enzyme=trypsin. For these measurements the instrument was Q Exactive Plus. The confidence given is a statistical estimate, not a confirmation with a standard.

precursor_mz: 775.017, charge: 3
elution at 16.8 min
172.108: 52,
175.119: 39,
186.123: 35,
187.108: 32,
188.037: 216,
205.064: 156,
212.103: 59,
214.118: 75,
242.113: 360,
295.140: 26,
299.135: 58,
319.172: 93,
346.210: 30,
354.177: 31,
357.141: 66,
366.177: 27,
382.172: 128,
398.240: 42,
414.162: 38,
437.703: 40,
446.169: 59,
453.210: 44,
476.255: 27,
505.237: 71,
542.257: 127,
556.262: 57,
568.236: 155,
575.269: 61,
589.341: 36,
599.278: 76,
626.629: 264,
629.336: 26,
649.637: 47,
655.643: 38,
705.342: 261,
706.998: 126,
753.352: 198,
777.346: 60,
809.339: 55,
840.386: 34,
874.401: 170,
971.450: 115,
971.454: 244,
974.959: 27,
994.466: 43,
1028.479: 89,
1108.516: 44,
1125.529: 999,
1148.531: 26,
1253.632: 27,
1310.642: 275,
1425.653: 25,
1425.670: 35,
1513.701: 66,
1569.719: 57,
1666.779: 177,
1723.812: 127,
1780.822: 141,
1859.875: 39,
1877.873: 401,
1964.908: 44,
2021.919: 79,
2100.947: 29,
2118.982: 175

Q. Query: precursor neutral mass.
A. 2322.029 Da, obtained as 3 × (m/z − 1.00728).

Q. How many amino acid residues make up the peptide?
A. Peptide length = 26 residues.

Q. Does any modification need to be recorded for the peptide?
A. Yes, list oxidation on M2.

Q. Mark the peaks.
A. 175.119 y1 | 186.123 internal GK | 205.064 b2 | 212.103 internal PGG | 242.113 internal PGS | 295.140 b4-CH4SO | 299.135 internal GSPG | 319.172 y3 | 357.141 internal PGSD | 366.177 internal PGGPG | 382.172 b5-CH4SO | 414.162 internal PGSDG | 437.703 y9^2+ | 446.169 b5 | 453.210 internal PGSPGG | 505.237 y5 | 542.257 internal PGSDGK | 706.998 y24^3+ | 777.346 y8 | 874.401 y9 | 971.454 y10 | 1028.479 y11 | 1125.529 y12 | 1253.632 y13 | 1310.642 y14 | 1425.670 y15 | 1569.719 y17 | 1666.779 y18 | 1723.812 y19 | 1780.822 y20 | 1859.875 y21-H2O | 1877.873 y21 | 1964.908 y22 | 2021.919 y23 | 2118.982 y24

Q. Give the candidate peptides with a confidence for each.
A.
1) GM[Oxidation]PGSPGGPGSDGKPGPPGSQGESGR | 95%